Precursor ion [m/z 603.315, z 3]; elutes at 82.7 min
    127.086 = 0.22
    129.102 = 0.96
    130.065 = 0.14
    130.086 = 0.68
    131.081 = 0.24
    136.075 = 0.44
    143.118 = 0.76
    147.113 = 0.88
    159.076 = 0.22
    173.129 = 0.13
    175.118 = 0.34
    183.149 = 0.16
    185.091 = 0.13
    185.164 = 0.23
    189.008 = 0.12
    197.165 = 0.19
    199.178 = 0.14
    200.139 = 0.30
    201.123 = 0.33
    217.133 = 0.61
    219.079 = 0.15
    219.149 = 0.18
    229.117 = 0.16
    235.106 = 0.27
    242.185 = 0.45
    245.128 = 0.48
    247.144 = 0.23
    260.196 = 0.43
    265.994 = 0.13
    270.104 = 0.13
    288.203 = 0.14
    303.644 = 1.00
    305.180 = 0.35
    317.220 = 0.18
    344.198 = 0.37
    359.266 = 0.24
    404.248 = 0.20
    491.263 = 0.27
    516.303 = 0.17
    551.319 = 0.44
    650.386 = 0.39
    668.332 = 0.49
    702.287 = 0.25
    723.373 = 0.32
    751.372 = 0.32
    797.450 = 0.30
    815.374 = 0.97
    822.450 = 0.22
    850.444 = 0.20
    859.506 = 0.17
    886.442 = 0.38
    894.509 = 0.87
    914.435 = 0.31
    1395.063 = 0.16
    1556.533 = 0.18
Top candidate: LPREDGM(ox)VPFVFVGTK
Estimated probability: 99%
Other possibilities: n/a
Molecular formula: C83H130N20O23S
Intensity explained: 49%
Bonds covered: 9 of 15
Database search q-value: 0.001
Neutral mass: 1806.923 Da
Fragment assignments: 129.10 (y1-H2O); 130.09 (y1-NH3); 147.11 (y1); 175.12 (b3-H2O 2+); 183.15 (a2); 305.18 (y3); 344.20 (internal VPF); 404.25 (y4); 491.26 (internal PFVF); 551.32 (y5); 650.39 (y6); 668.33 (b6); 702.29 (internal PREDGM(ox)); 751.37 (b7-CH4SO); 797.45 (y7); 815.37 (b7); 850.44 (b8-CH4SO); 886.44 (a8); 894.51 (y8); 914.44 (b8)

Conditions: Organisms in this study: Caenorhabditis elegans and Homo sapiens. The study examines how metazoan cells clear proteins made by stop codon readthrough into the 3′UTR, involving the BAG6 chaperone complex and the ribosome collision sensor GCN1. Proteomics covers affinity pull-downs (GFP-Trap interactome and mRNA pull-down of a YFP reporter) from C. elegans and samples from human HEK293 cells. The proteins underwent trypsin digestion. The peptide ions were fragmented by HCD; the mass spectrometer was Q Exactive HF.